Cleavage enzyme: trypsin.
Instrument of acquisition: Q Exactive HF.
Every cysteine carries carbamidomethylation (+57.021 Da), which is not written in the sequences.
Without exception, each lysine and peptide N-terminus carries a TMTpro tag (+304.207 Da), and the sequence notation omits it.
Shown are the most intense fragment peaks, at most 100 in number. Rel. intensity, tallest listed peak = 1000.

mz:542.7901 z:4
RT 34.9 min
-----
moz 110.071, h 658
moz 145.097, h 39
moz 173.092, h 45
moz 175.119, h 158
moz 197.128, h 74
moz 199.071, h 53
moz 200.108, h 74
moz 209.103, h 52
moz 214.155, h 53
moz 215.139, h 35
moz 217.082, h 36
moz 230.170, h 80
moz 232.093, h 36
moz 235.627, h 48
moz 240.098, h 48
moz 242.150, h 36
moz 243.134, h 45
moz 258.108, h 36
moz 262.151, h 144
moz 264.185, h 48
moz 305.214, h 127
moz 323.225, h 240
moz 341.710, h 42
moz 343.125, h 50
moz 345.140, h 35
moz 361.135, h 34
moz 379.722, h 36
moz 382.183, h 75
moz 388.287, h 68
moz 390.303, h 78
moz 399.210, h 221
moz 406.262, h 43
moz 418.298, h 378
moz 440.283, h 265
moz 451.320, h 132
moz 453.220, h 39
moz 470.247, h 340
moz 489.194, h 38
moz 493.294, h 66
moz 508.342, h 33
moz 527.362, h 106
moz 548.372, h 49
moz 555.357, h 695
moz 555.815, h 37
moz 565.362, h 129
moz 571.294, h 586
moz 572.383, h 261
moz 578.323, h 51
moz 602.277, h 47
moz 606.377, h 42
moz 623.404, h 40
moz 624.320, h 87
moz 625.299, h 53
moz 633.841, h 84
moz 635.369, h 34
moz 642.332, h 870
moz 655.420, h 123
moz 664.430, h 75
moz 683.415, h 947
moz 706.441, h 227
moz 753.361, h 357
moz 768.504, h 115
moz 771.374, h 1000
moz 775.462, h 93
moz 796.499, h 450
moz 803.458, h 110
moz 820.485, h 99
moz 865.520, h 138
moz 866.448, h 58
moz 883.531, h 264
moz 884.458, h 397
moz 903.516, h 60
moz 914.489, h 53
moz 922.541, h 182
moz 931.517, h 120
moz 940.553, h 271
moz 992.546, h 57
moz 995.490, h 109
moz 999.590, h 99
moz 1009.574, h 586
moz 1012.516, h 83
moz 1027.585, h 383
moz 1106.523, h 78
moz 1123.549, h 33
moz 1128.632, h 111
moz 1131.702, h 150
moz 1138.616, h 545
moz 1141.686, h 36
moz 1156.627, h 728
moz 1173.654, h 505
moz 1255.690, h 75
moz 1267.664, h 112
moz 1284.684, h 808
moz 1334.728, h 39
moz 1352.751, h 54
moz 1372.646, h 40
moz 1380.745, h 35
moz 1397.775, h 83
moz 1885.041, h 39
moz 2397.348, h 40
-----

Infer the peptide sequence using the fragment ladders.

Neutral mass 2167.131 Da (precursor m/z 542.7901, 4+).

For the y series, read from the C-terminus and start from water plus a proton (19.018):
y1 175.119: +156.101 = R
y2 262.151: +87.032 = S
y3 399.210: +137.059 = H
y4 470.247: +71.037 = A
y5 571.294: +101.047 = T
y6 642.332: +71.038 = A
y7 771.374: +129.042 = E
y8 884.458: +113.084 = L/I
y9 1012.516: +128.058 = Q
y ion 1372.646: +360.130 = a gap, left open
From the final y ion to the full peptide (MH+): 795.49 = a gap, left open

Take a proton (1.007) as the start and read the b series from the N-terminus:
b1 418.298: +417.291 = L/I with the terminal +304.21
b2 555.357: +137.059 = H
b3 683.415: +128.058 = Q
b4 796.499: +113.084 = L/I
b5 883.531: +87.032 = S
b6 940.553: +57.022 = G
b7 1027.585: +87.032 = S
b8 1156.627: +129.042 = E
b9 1284.684: +128.057 = Q
b10 1397.775: +113.091 = L/I

The peptide assignment is LHQLSGSEQLEATAHSR, for which the calculated mass is 2167.131 Da. Caveat: nothing in these steps tells L from I.

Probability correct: 0.99
Ions assigned:
m/z 175.12: y1
m/z 262.15: y2
m/z 399.21: y3
m/z 200.11: y3^2
m/z 470.25: y4
m/z 235.63: y4^2
m/z 571.29: y5
m/z 642.33: y6
m/z 771.37: y7
m/z 884.46: y8
m/z 1012.52: y9
m/z 1372.65: y13
m/z 418.30: b1
m/z 555.36: b2
m/z 683.42: b3
m/z 796.50: b4
m/z 883.53: b5
m/z 940.55: b6
m/z 1027.59: b7
m/z 1156.63: b8
m/z 1284.68: b9
m/z 1397.78: b10
m/z 382.18: y3-17
m/z 453.22: y4-17
m/z 624.32: y6-18
m/z 625.30: y6-17
m/z 753.36: y7-18
m/z 866.45: y8-18
m/z 995.49: y9-17
m/z 1123.55: y10-18
m/z 865.52: b5-18
m/z 922.54: b6-18
m/z 1009.57: b7-18
m/z 1138.62: b8-18
m/z 1267.66: b9-17
m/z 633.84: b9-18^2
m/z 1380.75: b10-17
m/z 390.30: a1
m/z 527.36: a2
m/z 655.42: a3
m/z 768.50: a4
m/z 999.59: a7
m/z 1128.63: a8
m/z 145.10: int(AT-28)
m/z 173.09: int(AT)
m/z 199.07: int(SE-18)
m/z 209.10: int(AH)
m/z 214.16: int(QL-28)
m/z 215.14: int(LE-28)
m/z 217.08: int(SE)
m/z 232.09: int(SGS)
m/z 240.10: int(EQ-18)
m/z 242.15: int(QL)
m/z 243.13: int(LE)
m/z 258.11: int(EQ)
m/z 345.14: int(SEQ)
m/z 361.14: int(SGSE)
m/z 110.07: H immonium
m/z 305.21: tag ion